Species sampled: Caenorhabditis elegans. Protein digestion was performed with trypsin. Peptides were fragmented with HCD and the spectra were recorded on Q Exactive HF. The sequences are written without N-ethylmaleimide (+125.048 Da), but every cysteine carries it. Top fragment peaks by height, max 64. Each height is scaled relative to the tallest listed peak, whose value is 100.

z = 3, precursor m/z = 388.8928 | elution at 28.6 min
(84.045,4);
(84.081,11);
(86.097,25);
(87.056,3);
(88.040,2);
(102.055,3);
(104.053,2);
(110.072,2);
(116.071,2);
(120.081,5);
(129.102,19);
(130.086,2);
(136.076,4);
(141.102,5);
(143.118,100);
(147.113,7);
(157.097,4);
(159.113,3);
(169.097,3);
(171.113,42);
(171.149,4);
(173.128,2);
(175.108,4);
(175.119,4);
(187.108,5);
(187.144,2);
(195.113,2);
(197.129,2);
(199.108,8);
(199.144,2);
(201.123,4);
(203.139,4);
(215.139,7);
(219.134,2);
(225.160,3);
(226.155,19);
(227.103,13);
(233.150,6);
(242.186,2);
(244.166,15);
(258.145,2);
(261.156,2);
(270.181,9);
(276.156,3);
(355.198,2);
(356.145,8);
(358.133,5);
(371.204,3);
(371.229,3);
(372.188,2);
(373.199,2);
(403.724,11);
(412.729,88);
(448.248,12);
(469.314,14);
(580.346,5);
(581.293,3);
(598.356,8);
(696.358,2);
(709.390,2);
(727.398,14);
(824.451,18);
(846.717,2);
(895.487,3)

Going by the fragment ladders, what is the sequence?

Precursor m/z 388.8928, charge 3+, neutral mass 1163.657 Da.

y-ion ladder, read starting at the C-terminus, from H2O plus a proton (19.018):
y1 147.113: +128.095 = K
y2 244.166: +97.053 = P
y4 469.314: +225.148 = maybe K + P; order not shown
y5 598.356: +129.042 = E
y6 727.398: +129.042 = E
y7 824.451: +97.053 = P
y8 895.487: +71.036 = A
Spacing between the final y ion and MH+: 269.18 = maybe L/I + R; order not shown

Here is the b series, read from the N-terminus and starting from a proton (1.007):
b2 171.113: +170.106 = maybe A + V, or G + L/I; order not shown
b3 270.181: +99.068 = V
b ion 696.358: +426.177 = unidentified residues

So far the sequence reads <gap 170.106>VAPEE<gap 225.148>PK, with masses in place of the unread parts.

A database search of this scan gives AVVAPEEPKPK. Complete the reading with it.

170.106 = AV (calculated 170.106)
225.148 = PK (calculated 225.148)
The peptide's calculated mass is 1163.655 Da.

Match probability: 0.99
Peak annotations:
* 84.045 = imm(E-H2O)
* 84.081 = imm(K-NH3)
* 102.055 = imm(E)
* 129.102 = y1-H2O
* 130.086 = y1-NH3
* 141.102 = internal AP-CO
* 143.118 = a2
* 147.113 = y1
* 169.097 = internal AP
* 171.113 = b2
* 171.149 = internal VV-CO
* 199.108 = internal PE-CO
* 199.144 = internal VV
* 226.155 = y2-H2O
* 227.103 = internal PE
* 242.186 = a3
* 244.166 = y2
* 270.181 = b3
* 355.198 = y6-H2O++
* 356.145 = internal PEE
* 403.724 = y7-H2O++
* 412.729 = y7++
* 448.248 = y8++
* 469.314 = y4
* 580.346 = y5-H2O
* 581.293 = internal PEEPK
* 598.356 = y5
* 696.358 = b7
* 709.390 = y6-H2O
* 727.398 = y6
* 824.451 = y7
* 895.487 = y8